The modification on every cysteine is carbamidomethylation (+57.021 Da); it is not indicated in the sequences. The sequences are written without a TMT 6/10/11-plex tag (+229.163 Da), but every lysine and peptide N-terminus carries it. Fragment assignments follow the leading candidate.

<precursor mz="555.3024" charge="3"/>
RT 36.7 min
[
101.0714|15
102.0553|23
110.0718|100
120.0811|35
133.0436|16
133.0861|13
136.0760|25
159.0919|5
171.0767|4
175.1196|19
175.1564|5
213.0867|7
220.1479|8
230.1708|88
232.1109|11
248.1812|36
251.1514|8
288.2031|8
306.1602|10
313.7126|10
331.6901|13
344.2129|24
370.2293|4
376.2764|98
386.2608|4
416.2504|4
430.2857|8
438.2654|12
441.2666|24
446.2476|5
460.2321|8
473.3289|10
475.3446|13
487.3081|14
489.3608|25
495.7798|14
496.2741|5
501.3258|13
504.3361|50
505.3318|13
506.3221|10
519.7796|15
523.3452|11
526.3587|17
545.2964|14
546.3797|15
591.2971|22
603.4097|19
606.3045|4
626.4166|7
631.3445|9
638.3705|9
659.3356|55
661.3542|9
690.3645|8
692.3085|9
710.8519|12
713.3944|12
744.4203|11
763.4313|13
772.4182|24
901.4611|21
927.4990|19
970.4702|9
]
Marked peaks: 376.28 = y1 +K; 504.34 = y2 +Q; 603.41 = y3 +V; 763.43 = y4 +C; 416.25 = b1 +W; 545.30 = b2 +E; 659.34 = b3 +N; 772.42 = b4 +L; 901.46 = b5 +E; 487.31 = y2-NH3; 631.34 = a3; 744.42 = a4; 101.07 = Q immonium; 102.06 = E immonium; 133.04 = C(cam) immonium; 159.09 = W immonium; 230.17 = intact tag
Best match: WENLECVQK
P(correct): 99%
Mass error: +2.9 ppm; Matched intensity: 41%; Backbone bonds with an ion: 8 of 8; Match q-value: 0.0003; Order taken from the database: none

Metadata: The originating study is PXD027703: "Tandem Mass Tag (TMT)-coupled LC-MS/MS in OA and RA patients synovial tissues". Sampled organism(s): Homo sapiens. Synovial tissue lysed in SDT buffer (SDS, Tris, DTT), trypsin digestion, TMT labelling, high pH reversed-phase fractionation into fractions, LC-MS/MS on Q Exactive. Sample details: run type: fraction series; material: synovial tissue; mixed groups: rheumatoid arthritis pools and osteoarthritis pools; extract: high pH reversed-phase peptide fraction. Protein digestion was performed with trypsin. Measured on Q Exactive (HCD).